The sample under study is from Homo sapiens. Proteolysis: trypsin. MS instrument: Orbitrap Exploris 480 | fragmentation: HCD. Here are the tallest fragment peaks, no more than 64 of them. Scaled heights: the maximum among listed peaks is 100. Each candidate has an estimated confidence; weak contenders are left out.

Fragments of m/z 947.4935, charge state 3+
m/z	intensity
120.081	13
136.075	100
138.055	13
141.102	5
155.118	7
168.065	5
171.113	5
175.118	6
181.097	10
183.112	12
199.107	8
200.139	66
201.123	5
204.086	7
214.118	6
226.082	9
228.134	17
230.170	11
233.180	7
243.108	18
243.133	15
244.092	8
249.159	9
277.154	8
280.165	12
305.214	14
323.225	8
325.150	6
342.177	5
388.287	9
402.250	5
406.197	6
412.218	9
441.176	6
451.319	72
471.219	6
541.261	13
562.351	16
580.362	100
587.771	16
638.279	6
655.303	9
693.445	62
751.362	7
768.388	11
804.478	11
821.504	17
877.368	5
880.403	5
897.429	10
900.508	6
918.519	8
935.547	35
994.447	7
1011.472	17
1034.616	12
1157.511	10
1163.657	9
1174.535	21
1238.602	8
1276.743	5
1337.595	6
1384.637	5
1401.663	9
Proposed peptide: NIPTVNENLENYYLEVNQLEK(tmtpro)
Match confidence: fairly high
Mods: a TMTpro tag on K21
Formula: C120[13C]7H199N29[15N]2O42
Mass error: +0.8 ppm
Protein match: Lumican (LUM, P51884)
Protein positions: 268-288
Organism: Homo sapiens
Observed mass: 2839.459 Da
Residues whose order the peaks leave open: N1-I2, P3-E7, N8-N11
What each peak is: immonium Y at 136.08; internal PT-CO at 171.11; internal PT-H2O at 181.10; internal TV-H2O at 183.11; internal PT at 199.11; a2 at 200.14; internal TV at 201.12; internal VN at 214.12; internal NE-H2O at 226.08; b2 at 228.13; internal NQ at 243.11; internal LE at 243.13; internal NE at 244.09; internal YL-CO at 249.16; internal YL at 277.15; cleaved tag at 305.21; internal VNQ at 342.18; y4-H2O 2+ at 402.25; internal YLE at 406.20; internal PTVN at 412.22; internal NYY at 441.18; y1 at 451.32; internal NENL at 471.22; internal PTVNE at 541.26; y2-H2O at 562.35; y2 at 580.36; internal PTVNEN at 655.30; y3 at 693.45; b7-NH3 at 751.36; b7 at 768.39; y4-NH3 at 804.48; y4 at 821.50; y5-NH3 at 918.52; y5 at 935.55; y6 at 1034.62; y7 at 1163.66; b11 at 1238.60; y8 at 1276.74; b12-NH3 at 1384.64; b12 at 1401.66